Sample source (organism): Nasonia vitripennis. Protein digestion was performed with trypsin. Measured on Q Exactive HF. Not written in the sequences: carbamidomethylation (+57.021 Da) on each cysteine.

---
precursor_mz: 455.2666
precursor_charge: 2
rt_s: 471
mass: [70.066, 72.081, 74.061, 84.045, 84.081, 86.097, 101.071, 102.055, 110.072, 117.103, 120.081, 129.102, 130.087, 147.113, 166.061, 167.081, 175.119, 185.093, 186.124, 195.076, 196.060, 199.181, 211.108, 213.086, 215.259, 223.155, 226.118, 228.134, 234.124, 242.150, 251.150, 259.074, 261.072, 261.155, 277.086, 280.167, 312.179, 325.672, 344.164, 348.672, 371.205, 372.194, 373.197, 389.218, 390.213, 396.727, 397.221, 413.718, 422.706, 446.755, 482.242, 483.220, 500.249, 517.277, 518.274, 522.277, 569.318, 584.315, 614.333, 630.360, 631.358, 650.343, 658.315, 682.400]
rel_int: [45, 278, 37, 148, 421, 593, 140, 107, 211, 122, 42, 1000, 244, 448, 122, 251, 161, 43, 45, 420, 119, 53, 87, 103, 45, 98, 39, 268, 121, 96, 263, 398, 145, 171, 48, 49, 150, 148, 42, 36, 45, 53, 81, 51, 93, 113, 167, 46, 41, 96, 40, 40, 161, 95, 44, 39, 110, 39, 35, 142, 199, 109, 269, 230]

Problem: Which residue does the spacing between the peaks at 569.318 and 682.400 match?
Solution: The gap equals 113.082 and corresponds to leucine or isoleucine (L/I), which has a residue mass of 113.084.

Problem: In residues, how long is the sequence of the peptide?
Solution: 7 residues.

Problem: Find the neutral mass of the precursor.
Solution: It is 908.519 Da, since (m/z − 1.00728) × 2 gives that value.

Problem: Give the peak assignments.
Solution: 72.081 = imm. V | 84.045 = imm. E-H2O | 84.081 = imm. K-NH3 | 86.097 = imm. L/I | 101.071 = imm. Q | 102.055 = imm. E | 110.072 = imm. H | 175.119 = y1 | 211.108 = b2-NH3 | 228.134 = b2 | 312.179 = y2 | 396.727 = y6-H2O 2+ | 397.221 = y6-NH3 2+ | 446.755 = prec-NH3 2+ | 569.318 = y4 | 682.400 = y5

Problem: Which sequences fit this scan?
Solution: VQLKEHR
Match confidence: 90%

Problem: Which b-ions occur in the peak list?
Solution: b2.

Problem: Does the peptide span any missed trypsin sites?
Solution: The sequence shows 1: after K4.